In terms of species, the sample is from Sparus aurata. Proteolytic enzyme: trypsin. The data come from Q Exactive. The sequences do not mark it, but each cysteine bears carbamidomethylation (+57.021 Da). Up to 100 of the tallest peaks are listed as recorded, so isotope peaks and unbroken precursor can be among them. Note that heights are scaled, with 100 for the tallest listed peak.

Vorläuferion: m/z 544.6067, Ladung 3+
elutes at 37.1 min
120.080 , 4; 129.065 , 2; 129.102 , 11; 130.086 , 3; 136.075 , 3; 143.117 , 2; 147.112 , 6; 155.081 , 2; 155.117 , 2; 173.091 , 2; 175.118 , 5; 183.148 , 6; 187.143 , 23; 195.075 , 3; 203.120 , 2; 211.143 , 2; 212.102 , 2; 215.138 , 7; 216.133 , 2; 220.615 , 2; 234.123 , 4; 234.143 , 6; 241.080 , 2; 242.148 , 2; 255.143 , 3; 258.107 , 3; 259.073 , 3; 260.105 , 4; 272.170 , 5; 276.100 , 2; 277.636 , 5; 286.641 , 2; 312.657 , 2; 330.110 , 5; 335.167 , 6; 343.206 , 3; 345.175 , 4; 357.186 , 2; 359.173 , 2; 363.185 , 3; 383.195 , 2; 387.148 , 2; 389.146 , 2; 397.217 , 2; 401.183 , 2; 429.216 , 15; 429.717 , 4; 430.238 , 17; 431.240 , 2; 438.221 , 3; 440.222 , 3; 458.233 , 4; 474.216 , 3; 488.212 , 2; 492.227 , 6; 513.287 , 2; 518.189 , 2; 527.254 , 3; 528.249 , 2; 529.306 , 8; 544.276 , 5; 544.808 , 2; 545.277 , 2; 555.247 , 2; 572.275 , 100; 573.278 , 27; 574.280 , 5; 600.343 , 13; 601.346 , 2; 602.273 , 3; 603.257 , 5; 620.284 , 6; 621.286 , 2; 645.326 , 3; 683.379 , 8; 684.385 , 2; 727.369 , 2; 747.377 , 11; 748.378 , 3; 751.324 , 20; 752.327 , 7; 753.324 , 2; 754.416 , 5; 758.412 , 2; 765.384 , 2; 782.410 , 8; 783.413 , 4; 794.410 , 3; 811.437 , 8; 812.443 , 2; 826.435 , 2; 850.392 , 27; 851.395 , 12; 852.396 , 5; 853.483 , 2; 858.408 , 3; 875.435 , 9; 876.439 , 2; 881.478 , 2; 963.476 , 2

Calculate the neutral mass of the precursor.
First m/z − 1.00728, then × 3: 1630.798 Da.

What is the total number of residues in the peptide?
The peptide is 14 residues long.

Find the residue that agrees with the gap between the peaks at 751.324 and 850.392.
The step is 99.068; valine (V) has residue mass 99.068 and matches it.

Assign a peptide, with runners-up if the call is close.
REATNPLVMQEESK (firm, 99%)

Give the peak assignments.
- 147.112: y1+ +K
- 234.143: y2+ +S
- 363.185: y3+ +E
- 492.227: y4+ +E
- 620.284: y5+ +Q
- 751.324: y6+ +M
- 850.392: y7+ +V
- 963.476: y8+ +L
- 357.186: b3+ +REA
- 458.233: b4+ +T
- 572.275: b5+ +N
- 286.641: b5++
- 335.167: b6++ +P
- 782.410: b7+ +L
- 881.478: b8+ +V
- 129.102: y1-H2O+
- 130.086: y1-NH3+
- 216.133: y2-H2O+
- 345.175: y3-H2O+
- 173.091: y3-H2O++
- 474.216: y4-H2O+
- 602.273: y5-H2O+
- 603.257: y5-NH3+
- 440.222: b4-H2O+
- 220.615: b4-H2O++
- 555.247: b5-NH3+
- 277.636: b5-H2O++
- 765.384: b7-NH3+
- 383.195: b7-NH3++
- 430.238: a4+
- 544.276: a5+
- 754.416: a7+
- 853.483: a8+
- 183.148: internal-PL-CO
- 211.143: internal-PL
- 212.102: internal-NP
- 258.107: internal-QE
- 260.105: internal-MQ
- 359.173: internal-VMQ
- 387.148: internal-QEE
- 389.146: internal-MQE
- 488.212: internal-VMQE
- 518.189: internal-MQEE
- 431.240: a4+ isotope
- 545.277: a5+ isotope
- 573.278: b5+ isotope
- 574.280: b5+ 2nd isotope
- 621.286: y5+ isotope
- 752.327: y6+ isotope
- 753.324: y6+ 2nd isotope
- 783.413: b7+ isotope
- 851.395: y7+ isotope
- 852.396: y7+ 2nd isotope

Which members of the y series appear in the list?
y1, y2, y3, y4, y5, y6, y7 and y8.

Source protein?
Protein disulfide-isomerase (PDIA3, A0A671XUZ4), residues 475 to 488.

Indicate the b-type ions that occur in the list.
b3, b4, b5, b6, b7 and b8.

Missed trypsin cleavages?
1 missed: after R1.